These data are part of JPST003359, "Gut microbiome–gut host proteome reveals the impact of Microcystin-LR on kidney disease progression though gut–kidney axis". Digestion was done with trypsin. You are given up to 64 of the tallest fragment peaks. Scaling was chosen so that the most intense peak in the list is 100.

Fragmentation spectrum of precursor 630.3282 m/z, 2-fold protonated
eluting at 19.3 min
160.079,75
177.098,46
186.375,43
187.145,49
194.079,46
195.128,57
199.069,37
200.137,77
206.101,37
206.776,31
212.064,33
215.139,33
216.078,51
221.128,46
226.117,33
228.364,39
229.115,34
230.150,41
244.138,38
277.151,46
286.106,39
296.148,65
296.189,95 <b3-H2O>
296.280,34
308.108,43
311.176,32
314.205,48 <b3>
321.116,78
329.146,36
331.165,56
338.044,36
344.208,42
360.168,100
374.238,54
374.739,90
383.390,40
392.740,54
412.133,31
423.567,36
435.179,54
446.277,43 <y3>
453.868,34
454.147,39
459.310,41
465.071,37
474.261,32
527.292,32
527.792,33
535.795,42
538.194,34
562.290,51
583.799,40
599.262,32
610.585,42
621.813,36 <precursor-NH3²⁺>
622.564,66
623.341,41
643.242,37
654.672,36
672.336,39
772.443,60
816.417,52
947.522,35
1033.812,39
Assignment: ILSNQEEWLK (possible, 60%) or something unlisted (possible, 40%)